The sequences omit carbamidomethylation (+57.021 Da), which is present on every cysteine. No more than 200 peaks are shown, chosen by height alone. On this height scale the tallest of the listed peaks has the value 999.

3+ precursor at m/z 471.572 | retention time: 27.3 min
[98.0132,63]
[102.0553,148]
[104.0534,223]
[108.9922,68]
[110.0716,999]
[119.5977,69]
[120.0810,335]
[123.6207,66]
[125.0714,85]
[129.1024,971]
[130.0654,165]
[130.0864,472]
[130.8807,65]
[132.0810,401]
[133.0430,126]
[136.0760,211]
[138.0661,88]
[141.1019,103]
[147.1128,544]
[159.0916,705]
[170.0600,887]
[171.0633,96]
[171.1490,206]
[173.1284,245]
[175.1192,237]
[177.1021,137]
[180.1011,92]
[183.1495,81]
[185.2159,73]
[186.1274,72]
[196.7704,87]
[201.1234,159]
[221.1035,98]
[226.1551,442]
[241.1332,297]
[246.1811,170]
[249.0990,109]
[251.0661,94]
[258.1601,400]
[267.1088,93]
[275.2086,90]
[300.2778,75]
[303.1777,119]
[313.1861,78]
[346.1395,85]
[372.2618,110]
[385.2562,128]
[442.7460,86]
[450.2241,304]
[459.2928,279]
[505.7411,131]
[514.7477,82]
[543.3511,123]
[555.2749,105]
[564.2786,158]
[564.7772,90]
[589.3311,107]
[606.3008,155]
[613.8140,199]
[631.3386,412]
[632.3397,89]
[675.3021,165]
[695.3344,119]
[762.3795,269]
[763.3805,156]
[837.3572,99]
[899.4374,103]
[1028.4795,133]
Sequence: WVVEHMGDSPKK, 0.99
PTMs: none | Intensity explained: 56% | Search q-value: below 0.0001 | From protein: DEP domain-containing protein (zgc:152951, A0A8C4DD34) | Organism: Dicentrarchus labrax | Measured neutral mass: 1411.694 Da | Order taken from the database: G7-D8
What each peak is: 147.1128 -> y1+, 275.2086 -> y2+, 372.2618 -> y3+, 459.2928 -> y4+, 631.3386 -> y6+, 762.3795 -> y7+, 899.4374 -> y8+, 450.2241 -> y8++, 1028.4795 -> y9+, 514.7477 -> y9++, 564.2786 -> y10++, 613.8140 -> y11++, 129.1024 -> y1-H2O+, 130.0864 -> y1-NH3+, 505.7411 -> y9-H2O++, 555.2749 -> y10-H2O++, 258.1601 -> a2+, 226.1551 -> int(PK), 249.0990 -> int(EH-H2O), 267.1088 -> int(EH), 313.1861 -> int(SPK), 102.0553 -> immonium E, 104.0534 -> immonium M, 110.0716 -> immonium H, 159.0916 -> immonium W, 564.7772 -> y10++ isotope, 632.3397 -> y6+ isotope, 763.3805 -> y7+ isotope

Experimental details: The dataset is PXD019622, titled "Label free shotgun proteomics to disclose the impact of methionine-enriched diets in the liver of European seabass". Derived from Dicentrarchus labrax. Conditions of this sample: material: liver; time: 85 days of feeding. The proteins had been digested by trypsin. The instrument was Q Exactive.